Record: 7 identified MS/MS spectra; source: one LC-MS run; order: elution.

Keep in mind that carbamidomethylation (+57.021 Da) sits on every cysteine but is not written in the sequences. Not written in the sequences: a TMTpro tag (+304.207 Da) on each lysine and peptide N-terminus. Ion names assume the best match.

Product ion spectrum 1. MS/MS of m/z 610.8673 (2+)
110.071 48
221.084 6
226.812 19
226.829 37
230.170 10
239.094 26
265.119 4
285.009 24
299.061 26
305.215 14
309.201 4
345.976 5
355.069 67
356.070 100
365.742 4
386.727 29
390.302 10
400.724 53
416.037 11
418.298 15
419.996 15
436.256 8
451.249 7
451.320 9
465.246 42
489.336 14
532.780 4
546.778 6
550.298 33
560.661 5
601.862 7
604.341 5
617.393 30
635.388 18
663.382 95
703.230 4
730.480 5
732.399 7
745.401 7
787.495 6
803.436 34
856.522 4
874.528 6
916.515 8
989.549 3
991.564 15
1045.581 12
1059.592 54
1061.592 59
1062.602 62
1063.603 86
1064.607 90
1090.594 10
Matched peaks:
* 305.215 = tag ion
* 390.302 = a1
* 418.298 = b1
* 489.336 = b2
* 601.862 = parent-H2O^2
* 604.341 = y6
* 617.393 = b3
* 730.480 = b4
* 732.399 = y7
* 787.495 = b5
* 803.436 = y8
* 856.522 = b6-H2O
* 874.528 = b6
Hits: {"IAQLGSTAR": "probable, 90%"}
Bond coverage: 6 of 8
Protein match: Zinc carboxypeptidase-related protein (Bd2418, Q6MKH4)
Organism: Bdellovibrio bacteriovorus

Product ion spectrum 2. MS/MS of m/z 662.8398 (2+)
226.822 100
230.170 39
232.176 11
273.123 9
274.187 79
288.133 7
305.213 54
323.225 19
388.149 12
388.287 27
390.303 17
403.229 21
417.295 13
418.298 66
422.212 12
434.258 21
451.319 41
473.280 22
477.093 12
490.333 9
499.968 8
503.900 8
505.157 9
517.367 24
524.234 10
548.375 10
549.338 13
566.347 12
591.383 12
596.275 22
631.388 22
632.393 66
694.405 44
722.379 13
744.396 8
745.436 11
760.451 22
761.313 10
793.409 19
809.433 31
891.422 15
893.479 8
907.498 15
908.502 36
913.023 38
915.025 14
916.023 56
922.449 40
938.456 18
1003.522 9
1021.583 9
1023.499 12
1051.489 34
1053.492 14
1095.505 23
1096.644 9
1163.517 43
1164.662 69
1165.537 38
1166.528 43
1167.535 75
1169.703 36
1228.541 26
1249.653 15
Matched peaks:
* 274.187 = y2
* 305.213 = tag ion
* 403.229 = y3
* 434.258 = b1
* 761.313 = y6-NH3
* 793.409 = b4
* 891.422 = y7
* 922.449 = b5
* 1023.499 = a6
* 1051.489 = b6
Hits: {"EIDMEEVR": "probable, 90%"}
Bond coverage: 4 of 7
Protein match: Thioredoxin (trx, Q6MRB6)
Organism: Bdellovibrio bacteriovorus

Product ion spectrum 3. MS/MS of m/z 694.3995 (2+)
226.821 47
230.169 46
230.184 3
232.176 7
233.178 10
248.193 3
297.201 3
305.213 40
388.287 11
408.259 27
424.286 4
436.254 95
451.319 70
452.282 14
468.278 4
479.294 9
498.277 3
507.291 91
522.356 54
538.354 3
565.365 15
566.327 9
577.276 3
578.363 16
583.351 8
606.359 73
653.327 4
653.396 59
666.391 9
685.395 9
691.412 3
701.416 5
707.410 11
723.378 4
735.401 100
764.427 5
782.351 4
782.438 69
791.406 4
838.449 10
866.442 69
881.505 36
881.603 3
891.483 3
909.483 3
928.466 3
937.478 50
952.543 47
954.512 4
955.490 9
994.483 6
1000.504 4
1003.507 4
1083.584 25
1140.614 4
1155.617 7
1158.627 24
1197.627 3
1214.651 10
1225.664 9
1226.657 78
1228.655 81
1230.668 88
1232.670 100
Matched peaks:
* 305.213 = tag ion
* 408.259 = a1
* 436.254 = b1
* 451.319 = y1
* 479.294 = a2
* 507.291 = b2
* 522.356 = y2
* 578.363 = a3
* 606.359 = b3
* 653.396 = y3
* 685.395 = parent-H2O^2
* 707.410 = a4
* 735.401 = b4
* 764.427 = y4-H2O
* 782.438 = y4
* 838.449 = a5
* 866.442 = b5
* 881.505 = y5
* 909.483 = a6
* 937.478 = b6
* 952.543 = y6
Hits: {"MAVEMAK": "secure, 99%"}
Bond coverage: 6 of 6
Protein match: 3-oxoacyl-[acyl-carrier-protein] synthase 2 (fabF, Q6MLJ9)
Organism: Bdellovibrio bacteriovorus

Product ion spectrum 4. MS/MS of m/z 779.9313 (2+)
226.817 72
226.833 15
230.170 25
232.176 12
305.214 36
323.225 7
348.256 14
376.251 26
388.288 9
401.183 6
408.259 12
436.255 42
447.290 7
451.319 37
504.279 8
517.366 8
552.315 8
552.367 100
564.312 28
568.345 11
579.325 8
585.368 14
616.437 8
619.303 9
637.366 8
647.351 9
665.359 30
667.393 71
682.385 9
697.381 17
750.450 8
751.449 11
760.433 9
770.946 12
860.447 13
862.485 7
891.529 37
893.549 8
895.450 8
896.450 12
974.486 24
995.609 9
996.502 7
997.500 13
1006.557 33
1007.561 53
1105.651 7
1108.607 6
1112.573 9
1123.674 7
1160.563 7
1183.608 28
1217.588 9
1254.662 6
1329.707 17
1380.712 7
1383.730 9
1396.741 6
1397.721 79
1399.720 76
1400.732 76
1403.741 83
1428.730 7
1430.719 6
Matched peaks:
* 305.214 = tag ion
* 348.256 = a1
* 376.251 = b1
* 447.290 = b2
* 568.345 = y5-NH3
* 585.368 = y5
* 682.385 = y6-NH3
* 697.381 = b4
* 860.447 = b5
* 862.485 = y7
* 974.486 = b6
* 1112.573 = y9
* 1183.608 = y10
Hits: {"AASYYNPSLLR": "probable, 90%"}
Bond coverage: 5 of 10
Protein match: Uncharacterized protein (Bd3554, Q6MHI8)
Organism: Bdellovibrio bacteriovorus

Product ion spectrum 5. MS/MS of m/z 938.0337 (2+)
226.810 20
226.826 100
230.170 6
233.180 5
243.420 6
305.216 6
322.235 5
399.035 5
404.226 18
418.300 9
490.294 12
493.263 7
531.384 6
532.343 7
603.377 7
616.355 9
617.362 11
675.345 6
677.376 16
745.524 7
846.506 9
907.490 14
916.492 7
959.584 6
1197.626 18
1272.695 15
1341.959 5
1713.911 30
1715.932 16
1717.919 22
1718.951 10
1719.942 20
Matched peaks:
* 305.216 = tag ion
* 404.226 = y3
* 490.294 = b2
* 603.377 = b3
* 675.345 = y6
* 846.506 = b6
* 916.492 = y8
* 959.584 = b7
* 1272.695 = y12
Hits: {"GQISGVLIQGVDTQR": "probable, 90%"}
Bond coverage: 6 of 14
Protein match: Lipoprotein releasing system transmembrane protein (lolC, Q6MMY1)
Organism: Bdellovibrio bacteriovorus

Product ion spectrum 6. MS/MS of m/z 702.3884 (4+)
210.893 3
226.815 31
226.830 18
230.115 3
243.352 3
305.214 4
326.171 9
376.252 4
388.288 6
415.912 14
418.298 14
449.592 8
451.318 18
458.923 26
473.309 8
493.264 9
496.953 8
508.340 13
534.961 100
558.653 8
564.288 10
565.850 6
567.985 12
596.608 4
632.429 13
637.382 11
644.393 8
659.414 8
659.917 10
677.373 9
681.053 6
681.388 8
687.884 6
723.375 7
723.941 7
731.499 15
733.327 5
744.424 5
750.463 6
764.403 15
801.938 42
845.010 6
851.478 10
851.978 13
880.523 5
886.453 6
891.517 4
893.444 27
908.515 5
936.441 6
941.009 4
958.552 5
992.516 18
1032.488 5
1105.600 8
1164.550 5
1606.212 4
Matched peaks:
* 305.214 = tag ion
* 376.252 = b1
* 415.912 = b6^3
* 458.923 = b7^3
* 473.309 = b3^2
* 534.961 = b9^3
* 564.288 = y4
* 565.850 = b5^2
* 567.985 = b10^3
* 677.373 = y5
* 687.884 = b7^2
* 744.424 = b8^2
* 764.403 = y6
* 801.938 = b9^2
* 851.478 = b10^2
* 851.978 = b10^2 13C
* 893.444 = y7
* 992.516 = y8
* 1105.600 = y9
Hits: {"AHKGQDELDVLVESINQFR": "secure, 99%"}
Bond coverage: 13 of 18
Protein match: histidine kinase (Bd3750, Q6MH15)
Organism: Bdellovibrio bacteriovorus

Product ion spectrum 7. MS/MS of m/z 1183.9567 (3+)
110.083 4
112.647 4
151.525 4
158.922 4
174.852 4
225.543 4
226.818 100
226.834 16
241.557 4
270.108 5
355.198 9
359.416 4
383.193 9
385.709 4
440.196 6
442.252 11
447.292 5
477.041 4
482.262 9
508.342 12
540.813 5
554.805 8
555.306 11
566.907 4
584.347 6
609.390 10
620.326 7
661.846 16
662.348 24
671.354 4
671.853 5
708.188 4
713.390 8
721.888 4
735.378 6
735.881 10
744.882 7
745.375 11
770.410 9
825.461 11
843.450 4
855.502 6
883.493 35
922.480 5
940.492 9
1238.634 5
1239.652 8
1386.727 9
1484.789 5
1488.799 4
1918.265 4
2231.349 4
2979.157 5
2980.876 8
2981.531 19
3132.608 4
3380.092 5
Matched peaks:
* 270.108 = int(PDG)
* 383.193 = int(PDGI)
* 385.709 = b5^2
* 442.252 = b6^2
* 447.292 = b2
* 482.262 = int(PDGIV)
* 508.342 = y2
* 554.805 = b8^2
* 584.347 = b3
* 609.390 = y3
* 620.326 = b9^2
* 661.846 = b10-H2O^2
* 662.348 = b10-H2O^2 13C
* 713.390 = b4
* 735.378 = b11-H2O^2
* 735.881 = b11-NH3^2
* 770.410 = b5
* 825.461 = y5
* 855.502 = a6
* 883.493 = b6
* 922.480 = y6-H2O
* 940.492 = y6
* 1239.652 = b9
* 1484.789 = y11
Hits: {"AAHEGLPQMTFPVPDGIVFANIDSETGK": "probable, 90%"}
Bond coverage: 12 of 27
Protein match: Penicillin-binding protein 1A (mrcA, Q6MRC8)
Organism: Bdellovibrio bacteriovorus

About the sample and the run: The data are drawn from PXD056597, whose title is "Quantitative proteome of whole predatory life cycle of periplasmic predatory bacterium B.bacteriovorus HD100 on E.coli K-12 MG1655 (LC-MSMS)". Sample organism: Bdellovibrio bacteriovorus HD100. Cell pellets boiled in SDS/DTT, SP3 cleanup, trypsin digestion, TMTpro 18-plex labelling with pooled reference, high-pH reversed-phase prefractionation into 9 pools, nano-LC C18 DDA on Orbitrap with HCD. Experimental condition: strain: HD100 and K-12 MG1655; material: cell pellet; genotype: wild type; medium: Ca/HEPES buffer. For digestion, trypsin was used. The measurements were made on Orbitrap Fusion Lumos.